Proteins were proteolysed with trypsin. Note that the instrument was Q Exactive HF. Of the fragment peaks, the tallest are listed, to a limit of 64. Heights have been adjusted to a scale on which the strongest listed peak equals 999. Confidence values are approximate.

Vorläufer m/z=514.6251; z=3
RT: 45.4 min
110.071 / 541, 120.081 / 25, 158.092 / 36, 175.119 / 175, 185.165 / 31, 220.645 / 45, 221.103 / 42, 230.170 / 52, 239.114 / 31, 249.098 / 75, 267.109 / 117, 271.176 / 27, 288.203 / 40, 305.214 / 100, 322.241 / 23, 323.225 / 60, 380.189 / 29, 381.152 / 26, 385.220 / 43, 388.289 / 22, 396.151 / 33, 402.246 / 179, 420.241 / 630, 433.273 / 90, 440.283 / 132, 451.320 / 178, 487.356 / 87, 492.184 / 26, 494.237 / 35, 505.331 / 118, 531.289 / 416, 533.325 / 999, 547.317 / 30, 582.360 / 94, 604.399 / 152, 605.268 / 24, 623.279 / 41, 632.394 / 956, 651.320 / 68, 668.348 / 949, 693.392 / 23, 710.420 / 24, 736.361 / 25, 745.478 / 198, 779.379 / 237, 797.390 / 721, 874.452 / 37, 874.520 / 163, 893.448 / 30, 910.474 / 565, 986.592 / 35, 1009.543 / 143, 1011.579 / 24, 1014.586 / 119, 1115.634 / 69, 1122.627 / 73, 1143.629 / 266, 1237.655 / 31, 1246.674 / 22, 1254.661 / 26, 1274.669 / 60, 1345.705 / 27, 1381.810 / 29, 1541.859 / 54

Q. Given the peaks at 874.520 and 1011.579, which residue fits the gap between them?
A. Subtraction gives 137.059, which matches the residue mass of histidine (H) (137.059).

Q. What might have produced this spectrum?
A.
#1 [TMTpro]-DLVIEHENLR	99%

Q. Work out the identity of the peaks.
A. [(175.119, "y1"), (288.203, "y2"), (402.246, "y3"), (531.289, "y4"), (668.348, "y5"), (797.390, "y6"), (910.474, "y7"), (1009.543, "y8"), (1122.627, "y9"), (420.241, "b1"), (533.325, "b2"), (632.394, "b3"), (745.478, "b4"), (874.520, "b5"), (1011.579, "b6"), (1254.661, "b8"), (158.092, "y1-NH3"), (271.176, "y2-NH3"), (385.220, "y3-NH3"), (651.320, "y5-NH3"), (779.379, "y6-H2O"), (893.448, "y7-NH3"), (505.331, "a2"), (604.399, "a3"), (1541.859, "precursor"), (239.114, "internal-EH-CO"), (249.098, "internal-EH-H2O"), (267.109, "internal-EH"), (381.152, "internal-HEN"), (396.151, "internal-EHE"), (494.237, "internal-HENL"), (110.071, "imm(H)"), (305.214, "whole tag")]

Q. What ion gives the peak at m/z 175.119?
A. Peak m/z 175.119 -> y1: the last residue (R), charge 1+.